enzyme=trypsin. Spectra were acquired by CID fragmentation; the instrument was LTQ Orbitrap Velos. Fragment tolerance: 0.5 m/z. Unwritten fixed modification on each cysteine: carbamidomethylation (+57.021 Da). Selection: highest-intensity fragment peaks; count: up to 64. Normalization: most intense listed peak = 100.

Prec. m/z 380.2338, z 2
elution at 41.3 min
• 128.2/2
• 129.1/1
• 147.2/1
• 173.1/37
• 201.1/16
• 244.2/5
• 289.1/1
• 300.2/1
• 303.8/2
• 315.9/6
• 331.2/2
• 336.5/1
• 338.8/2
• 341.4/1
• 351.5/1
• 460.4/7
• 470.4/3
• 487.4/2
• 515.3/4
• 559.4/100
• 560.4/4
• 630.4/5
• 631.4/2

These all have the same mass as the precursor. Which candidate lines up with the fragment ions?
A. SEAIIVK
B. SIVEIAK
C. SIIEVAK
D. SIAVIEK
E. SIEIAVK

Candidate B, SIVEIAK.

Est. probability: 99%
Fragment ions:
147.2: y1
173.1: a2
201.1: b2
331.2: y3
460.4: y4
559.4: y5
560.4: y5 M+1